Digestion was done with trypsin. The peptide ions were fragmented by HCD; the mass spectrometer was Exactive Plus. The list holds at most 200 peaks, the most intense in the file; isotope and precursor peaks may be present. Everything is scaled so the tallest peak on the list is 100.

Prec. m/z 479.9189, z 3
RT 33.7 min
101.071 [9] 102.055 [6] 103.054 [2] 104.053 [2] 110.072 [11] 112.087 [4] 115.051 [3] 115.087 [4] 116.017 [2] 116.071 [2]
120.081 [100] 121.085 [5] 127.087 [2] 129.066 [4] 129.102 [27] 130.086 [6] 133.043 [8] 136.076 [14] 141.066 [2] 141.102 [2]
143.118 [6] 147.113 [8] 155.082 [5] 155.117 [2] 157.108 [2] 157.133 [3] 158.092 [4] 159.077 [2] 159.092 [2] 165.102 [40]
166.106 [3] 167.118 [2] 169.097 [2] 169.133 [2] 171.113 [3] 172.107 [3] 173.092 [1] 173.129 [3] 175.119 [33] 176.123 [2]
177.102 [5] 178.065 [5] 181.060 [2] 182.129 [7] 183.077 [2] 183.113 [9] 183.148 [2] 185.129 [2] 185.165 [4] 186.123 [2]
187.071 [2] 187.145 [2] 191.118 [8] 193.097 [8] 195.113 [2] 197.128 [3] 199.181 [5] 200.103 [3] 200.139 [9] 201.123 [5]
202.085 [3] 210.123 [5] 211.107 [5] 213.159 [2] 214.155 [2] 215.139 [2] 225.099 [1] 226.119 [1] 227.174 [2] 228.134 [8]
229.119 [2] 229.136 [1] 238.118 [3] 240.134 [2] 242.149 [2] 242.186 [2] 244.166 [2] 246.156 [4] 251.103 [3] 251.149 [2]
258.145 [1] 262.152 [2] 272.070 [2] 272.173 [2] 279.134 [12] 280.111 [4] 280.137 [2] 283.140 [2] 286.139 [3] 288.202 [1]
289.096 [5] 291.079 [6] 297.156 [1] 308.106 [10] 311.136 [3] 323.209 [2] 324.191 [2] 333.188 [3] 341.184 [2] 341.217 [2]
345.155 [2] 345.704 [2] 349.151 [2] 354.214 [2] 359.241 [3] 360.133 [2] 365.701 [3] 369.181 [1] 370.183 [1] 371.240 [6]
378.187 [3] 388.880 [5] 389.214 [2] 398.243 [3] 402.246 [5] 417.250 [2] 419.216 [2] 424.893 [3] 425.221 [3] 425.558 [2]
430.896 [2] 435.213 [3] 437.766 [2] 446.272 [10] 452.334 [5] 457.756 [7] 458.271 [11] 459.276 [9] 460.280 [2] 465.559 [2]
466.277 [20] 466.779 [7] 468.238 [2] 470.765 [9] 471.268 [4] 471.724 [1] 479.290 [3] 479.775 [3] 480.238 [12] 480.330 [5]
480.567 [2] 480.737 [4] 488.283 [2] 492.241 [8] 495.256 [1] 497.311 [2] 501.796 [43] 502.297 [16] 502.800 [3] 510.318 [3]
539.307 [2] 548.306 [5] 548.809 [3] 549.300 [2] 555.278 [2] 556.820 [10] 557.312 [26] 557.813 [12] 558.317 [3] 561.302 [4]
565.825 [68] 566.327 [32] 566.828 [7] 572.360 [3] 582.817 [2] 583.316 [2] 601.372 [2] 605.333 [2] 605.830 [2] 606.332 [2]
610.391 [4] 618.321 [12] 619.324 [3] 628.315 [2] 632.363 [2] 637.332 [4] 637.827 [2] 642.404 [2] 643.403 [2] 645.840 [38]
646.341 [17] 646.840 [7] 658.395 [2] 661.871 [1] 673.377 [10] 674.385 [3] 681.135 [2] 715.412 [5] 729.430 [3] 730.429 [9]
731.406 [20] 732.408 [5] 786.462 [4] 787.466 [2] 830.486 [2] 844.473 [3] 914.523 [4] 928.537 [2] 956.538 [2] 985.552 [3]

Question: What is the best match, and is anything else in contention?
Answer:
#1 FC(+57.02)QAGAIYRPVR: confident, 99%

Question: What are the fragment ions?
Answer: 175.119 (y_1+), 371.240 (y_3+), 186.123 (y_3++), 345.704 (y_5++), 402.246 (y_6++), 437.766 (y_7++), 466.277 (y_8++), 501.796 (y_9++), 565.825 (y_10++), 645.840 (y_11++), 430.896 (y_11+++), 308.106 (b_2+), 157.108 (y_1-H2O+), 158.092 (y_1-NH3+), 354.214 (y_3-NH3+), 510.318 (y_4-NH3+), 673.377 (y_5-NH3+), 786.462 (y_6-NH3+), 914.523 (y_8-NH3+), 985.552 (y_9-NH3+), 557.312 (y_10-NH3++), 637.332 (y_11-NH3++), 280.111 (a_2+), 129.066 (int. AG), 157.133 (int. AI-CO), 169.133 (int. PV-CO), 172.107 (int. QA-CO), 185.129 (int. AI), 197.128 (int. PV), 200.103 (int. QA), 242.149 (int. GAI), 289.096 (int. C(+57.02)Q), 360.133 (int. C(+57.02)QA), 101.071 (Q immonium), 112.087 (R-NH3 immonium), 120.081 (F immonium), 133.043 (C(cam) immonium), 136.076 (Y immonium), 121.085 (F immonium iso1), 176.123 (y_1+ iso1), 466.779 (y_8++ iso1), 502.297 (y_9++ iso1), 502.800 (y_9++ iso2), 557.813 (y_10-NH3++ iso1), 558.317 (y_10-NH3++ iso2), 566.327 (y_10++ iso1), 566.828 (y_10++ iso2), 646.341 (y_11++ iso1), 646.840 (y_11++ iso2), 674.385 (y_5-NH3+ iso1), 787.466 (y_6-NH3+ iso1)
Apparently also in the isolation window: QVLGDIASR (2+), giving 228.134 (b_2+), 262.152 (y_2+), 333.188 (y_3+), 341.217 (b_3+), 446.272 (y_4+), 561.302 (y_5+), 618.321 (y_6+), 731.406 (y_7+)